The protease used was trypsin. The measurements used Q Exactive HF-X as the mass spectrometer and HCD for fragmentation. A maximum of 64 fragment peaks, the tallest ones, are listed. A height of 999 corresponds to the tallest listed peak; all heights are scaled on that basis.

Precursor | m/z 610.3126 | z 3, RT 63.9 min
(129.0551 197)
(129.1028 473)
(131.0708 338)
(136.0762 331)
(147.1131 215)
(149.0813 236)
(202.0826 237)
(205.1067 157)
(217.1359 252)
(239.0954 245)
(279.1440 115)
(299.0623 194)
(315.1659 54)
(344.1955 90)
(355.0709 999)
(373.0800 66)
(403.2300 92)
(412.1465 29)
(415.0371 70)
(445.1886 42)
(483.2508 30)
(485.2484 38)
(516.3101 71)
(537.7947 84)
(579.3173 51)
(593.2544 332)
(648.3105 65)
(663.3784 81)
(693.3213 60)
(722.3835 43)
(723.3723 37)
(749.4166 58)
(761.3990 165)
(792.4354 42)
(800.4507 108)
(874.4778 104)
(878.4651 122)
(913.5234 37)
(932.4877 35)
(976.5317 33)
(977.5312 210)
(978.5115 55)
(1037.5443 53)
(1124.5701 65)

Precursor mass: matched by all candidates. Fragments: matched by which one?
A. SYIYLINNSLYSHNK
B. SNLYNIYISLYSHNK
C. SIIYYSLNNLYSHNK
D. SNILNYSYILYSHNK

D fits best.

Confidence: confident, 99%
Matched peaks: y1 (147.1131); y4 (485.2484); y5 (648.3105); y6 (761.3990); y7 (874.4778); y8 (1037.5443); y9 (1124.5701); b2 (202.0826); b3 (315.1659); y1-H2O (129.1028); imm(Y) (136.0762)